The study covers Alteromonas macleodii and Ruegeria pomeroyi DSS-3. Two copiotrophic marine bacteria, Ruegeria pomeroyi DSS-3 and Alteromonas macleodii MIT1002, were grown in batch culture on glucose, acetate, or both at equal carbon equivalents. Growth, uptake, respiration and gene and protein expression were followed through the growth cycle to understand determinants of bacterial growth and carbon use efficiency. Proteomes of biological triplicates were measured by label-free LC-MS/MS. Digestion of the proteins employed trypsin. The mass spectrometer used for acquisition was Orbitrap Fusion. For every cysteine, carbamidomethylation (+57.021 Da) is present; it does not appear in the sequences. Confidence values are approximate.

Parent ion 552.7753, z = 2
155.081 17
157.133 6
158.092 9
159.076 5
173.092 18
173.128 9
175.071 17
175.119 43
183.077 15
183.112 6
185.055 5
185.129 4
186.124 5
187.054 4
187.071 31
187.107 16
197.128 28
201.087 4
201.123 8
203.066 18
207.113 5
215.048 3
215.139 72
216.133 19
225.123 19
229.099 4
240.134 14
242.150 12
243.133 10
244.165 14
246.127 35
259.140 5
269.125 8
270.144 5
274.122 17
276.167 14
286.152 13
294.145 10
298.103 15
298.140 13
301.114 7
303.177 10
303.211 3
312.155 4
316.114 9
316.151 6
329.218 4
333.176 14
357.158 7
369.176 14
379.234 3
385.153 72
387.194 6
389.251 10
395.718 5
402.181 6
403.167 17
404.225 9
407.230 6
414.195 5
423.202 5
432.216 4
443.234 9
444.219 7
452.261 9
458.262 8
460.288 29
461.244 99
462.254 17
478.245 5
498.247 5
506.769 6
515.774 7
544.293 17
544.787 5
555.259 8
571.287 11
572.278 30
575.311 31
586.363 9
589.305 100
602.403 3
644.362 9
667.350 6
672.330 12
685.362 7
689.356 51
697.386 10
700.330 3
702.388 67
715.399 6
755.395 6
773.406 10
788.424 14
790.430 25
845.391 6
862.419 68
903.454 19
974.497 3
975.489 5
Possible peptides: {"ELCLQGTQR": "99%"}
Theoretical neutral mass: 1103.5393 Da
Error: -3.0 ppm
Matched intensity: 49%
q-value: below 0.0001
From protein: L-idonate 5-dehydrogenase (idnD, Q5LQR4)
Residues: 285-293
Protein's organism: Ruegeria pomeroyi
Residues whose order the peaks leave open: E1-L2
Assignments: y5 (589.305); y4 (461.244); b3-H2O (385.153); a2 (215.139); y7 (862.419); y6 (702.388); y1 (175.119); internal LC-CO (246.127); y5-NH3 (572.278); b2-H2O (225.123); b3 (403.167); internal LC (274.122); y2-NH3 (286.152); internal LQ (242.150); y2 (303.177); b2 (243.133); y1-NH3 (158.092); y3 (404.225); y4-H2O (443.234); y4-NH3 (444.219); y6-NH3 (685.362); y3-NH3 (387.194); internal CLQ (402.181); y7-NH3 (845.391); y7-NH3++ (423.202); internal GT (159.076)
Looks chimeric with: EADVNDALTR [z=2] - b2 (201.087); y2 (276.167); b3 (316.114); y3 (389.251); y4 (460.288); y5 (575.311); y6 (689.356); y7 (788.424); y8 (903.454)